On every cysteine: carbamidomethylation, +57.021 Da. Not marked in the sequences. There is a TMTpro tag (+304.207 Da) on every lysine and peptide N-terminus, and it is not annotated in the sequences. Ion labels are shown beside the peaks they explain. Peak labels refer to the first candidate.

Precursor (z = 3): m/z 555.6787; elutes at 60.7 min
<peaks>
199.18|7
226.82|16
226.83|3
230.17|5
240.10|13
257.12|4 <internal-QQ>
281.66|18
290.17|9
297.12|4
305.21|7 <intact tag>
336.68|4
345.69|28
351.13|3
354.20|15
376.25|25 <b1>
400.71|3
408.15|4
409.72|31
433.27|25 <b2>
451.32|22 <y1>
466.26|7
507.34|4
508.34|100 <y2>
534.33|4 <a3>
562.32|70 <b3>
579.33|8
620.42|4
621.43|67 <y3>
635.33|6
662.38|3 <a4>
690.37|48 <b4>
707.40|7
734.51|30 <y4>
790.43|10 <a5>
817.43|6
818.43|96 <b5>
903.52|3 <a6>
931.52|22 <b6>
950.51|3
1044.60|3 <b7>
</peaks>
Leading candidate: AGEQQIIIGK [99%]
Mods: only the fixed ones
Molecular formula: C62[13C]14H131N15[15N]4O21
Monoisotopic mass: 1664.0118 Da
Share of listed intensity explained: 72%
Bonds covered: 9 of 9
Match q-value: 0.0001
Order not shown by the fragments: none

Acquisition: Protease for the digest: trypsin. Measured on Orbitrap Fusion Lumos.